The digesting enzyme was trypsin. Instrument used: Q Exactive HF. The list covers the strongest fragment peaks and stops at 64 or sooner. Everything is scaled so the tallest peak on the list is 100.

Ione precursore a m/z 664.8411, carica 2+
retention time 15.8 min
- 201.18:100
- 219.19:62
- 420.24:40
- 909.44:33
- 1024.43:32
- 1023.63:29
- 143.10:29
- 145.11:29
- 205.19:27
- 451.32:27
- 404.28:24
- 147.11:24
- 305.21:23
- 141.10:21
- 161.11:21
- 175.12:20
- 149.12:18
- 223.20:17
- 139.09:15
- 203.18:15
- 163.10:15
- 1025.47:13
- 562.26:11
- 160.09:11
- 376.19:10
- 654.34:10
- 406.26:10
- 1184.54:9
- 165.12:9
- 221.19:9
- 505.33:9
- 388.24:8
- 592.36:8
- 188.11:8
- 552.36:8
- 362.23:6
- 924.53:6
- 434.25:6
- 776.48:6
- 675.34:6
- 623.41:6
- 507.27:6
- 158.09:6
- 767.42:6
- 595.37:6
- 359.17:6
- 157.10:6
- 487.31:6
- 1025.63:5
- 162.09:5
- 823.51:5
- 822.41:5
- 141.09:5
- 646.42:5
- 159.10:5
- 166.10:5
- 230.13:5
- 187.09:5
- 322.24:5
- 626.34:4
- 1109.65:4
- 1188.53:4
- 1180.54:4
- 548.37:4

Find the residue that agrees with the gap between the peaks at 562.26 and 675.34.
Gap 113.08: leucine or isoleucine (L/I), residue mass 113.08.

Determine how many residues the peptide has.
Residue count: 9.

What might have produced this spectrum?
[iTRAQ8plex]-DSFIGENSR
Posterior probability: 99%

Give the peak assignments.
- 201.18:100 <n/a>
- 219.19:62 <n/a>
- 420.24:40 <b_1>
- 909.44:33 <y_8>
- 1024.43:32 <n/a>
- 1023.63:29 <n/a>
- 143.10:29 <n/a>
- 145.11:29 <n/a>
- 205.19:27 <n/a>
- 451.32:27 <n/a>
- 404.28:24 <n/a>
- 147.11:24 <n/a>
- 305.21:23 <intact tag>
- 141.10:21 <n/a>
- 161.11:21 <n/a>
- 175.12:20 <y_1>
- 149.12:18 <n/a>
- 223.20:17 <n/a>
- 139.09:15 <n/a>
- 203.18:15 <n/a>
- 163.10:15 <n/a>
- 1025.47:13 <n/a>
- 562.26:11 <y_5>
- 160.09:11 <n/a>
- 376.19:10 <y_3>
- 654.34:10 <b_3>
- 406.26:10 <n/a>
- 1184.54:9 <n/a>
- 165.12:9 <n/a>
- 221.19:9 <n/a>
- 505.33:9 <n/a>
- 388.24:8 <n/a>
- 592.36:8 <n/a>
- 188.11:8 <n/a>
- 552.36:8 <n/a>
- 362.23:6 <n/a>
- 924.53:6 <n/a>
- 434.25:6 <n/a>
- 776.48:6 <n/a>
- 675.34:6 <y_6>
- 623.41:6 <n/a>
- 507.27:6 <b_2>
- 158.09:6 <y_1-NH3>
- 767.42:6 <b_4>
- 595.37:6 <n/a>
- 359.17:6 <y_3-NH3>
- 157.10:6 <n/a>
- 487.31:6 <n/a>
- 1025.63:5 <n/a>
- 162.09:5 <n/a>
- 823.51:5 <n/a>
- 822.41:5 <y_7>
- 141.09:5 <n/a>
- 646.42:5 <n/a>
- 159.10:5 <n/a>
- 166.10:5 <n/a>
- 230.13:5 <n/a>
- 187.09:5 <n/a>
- 322.24:5 <n/a>
- 626.34:4 <a_3>
- 1109.65:4 <n/a>
- 1188.53:4 <n/a>
- 1180.54:4 <n/a>
- 548.37:4 <n/a>

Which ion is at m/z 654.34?
You are looking at b_3 at m/z 654.34, which corresponds to the first 3 residues (DSF), charge 1+.

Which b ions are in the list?
b1, b2, b3 and b4.

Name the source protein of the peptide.
Kinesin-like protein (A0A3Q1FRG2), residues 356 to 364 (not unique: other genes encoding it, 1).